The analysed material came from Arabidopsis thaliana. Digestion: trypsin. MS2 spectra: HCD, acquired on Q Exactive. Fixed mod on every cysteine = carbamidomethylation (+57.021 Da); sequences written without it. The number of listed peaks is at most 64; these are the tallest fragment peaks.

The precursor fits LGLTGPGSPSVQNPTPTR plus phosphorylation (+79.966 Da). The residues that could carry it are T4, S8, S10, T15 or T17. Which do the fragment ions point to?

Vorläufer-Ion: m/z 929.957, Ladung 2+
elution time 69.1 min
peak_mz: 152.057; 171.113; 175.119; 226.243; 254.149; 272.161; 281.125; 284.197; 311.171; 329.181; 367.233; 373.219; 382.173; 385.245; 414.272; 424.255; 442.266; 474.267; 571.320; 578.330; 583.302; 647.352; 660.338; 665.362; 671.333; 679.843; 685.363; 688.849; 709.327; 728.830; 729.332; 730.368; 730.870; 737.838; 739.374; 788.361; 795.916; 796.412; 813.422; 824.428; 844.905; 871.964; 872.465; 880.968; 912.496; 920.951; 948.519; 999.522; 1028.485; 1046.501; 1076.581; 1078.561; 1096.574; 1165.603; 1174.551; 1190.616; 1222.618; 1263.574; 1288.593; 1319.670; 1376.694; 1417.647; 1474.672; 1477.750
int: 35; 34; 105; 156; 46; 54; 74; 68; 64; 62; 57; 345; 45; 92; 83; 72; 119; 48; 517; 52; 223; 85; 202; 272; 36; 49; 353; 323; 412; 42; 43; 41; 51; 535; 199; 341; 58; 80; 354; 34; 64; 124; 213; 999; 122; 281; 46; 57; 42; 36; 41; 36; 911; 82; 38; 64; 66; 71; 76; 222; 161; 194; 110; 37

The peptide is LGLTGPGS(ph)PSVQNPTPTR; the site is S8. The ion evidence from y9 at 999.522 and y10 at 1096.574 matches a modified S8 and not a modification on S10. A fit to y13++ at 709.327, y14++ at 737.838 and y13 at 1417.647 is obtained with S8 and not with T4. Looking at y5 at 571.320, y7 at 813.422 and y10 at 1096.574, the match is with S8, not with T15.

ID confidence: 99%
Fragment ions: b2 = 171.11, y1 = 175.12, internal-GLT-H2O = 254.15, internal-GLT = 272.16, b3 = 284.20, internal-GLTG = 329.18, b4-H2O = 367.23, y3 = 373.22, b4 = 385.25, a5 = 414.27, b5-H2O = 424.26, b5 = 442.27, y4 = 474.27, y5 = 571.32, b7-H2O = 578.33, y11-H3PO4++ = 583.30, y13-H3PO4++ = 660.34, b8-H3PO4 = 665.36, y6 = 685.36, y14-H3PO4++ = 688.85, y13++ = 709.33, y14-H2O++ = 728.83, y14-NH3++ = 729.33, y14++ = 737.84, y15-H3PO4++ = 739.37, y15++ = 788.36, y16-H3PO4++ = 795.92, y16-H3PO4++ iso1 = 796.41, y7 = 813.42, y17-H3PO4++ = 824.43, y16++ = 844.91, prec-H3PO4++ = 880.97, y8 = 912.50, prec-H2O++ = 920.95, b11-H3PO4 = 948.52, y9 = 999.52, b11-H2O = 1028.49, b11 = 1046.50, b12-H3PO4 = 1076.58, y10-H2O = 1078.56, y10 = 1096.57, y11-H3PO4 = 1165.60, b12 = 1174.55, b13-H3PO4 = 1190.62, y12-H3PO4 = 1222.62, y11 = 1263.57, b13 = 1288.59, y13-H3PO4 = 1319.67, y14-H3PO4 = 1376.69, y13 = 1417.65, y14 = 1474.67, y15-H3PO4 = 1477.75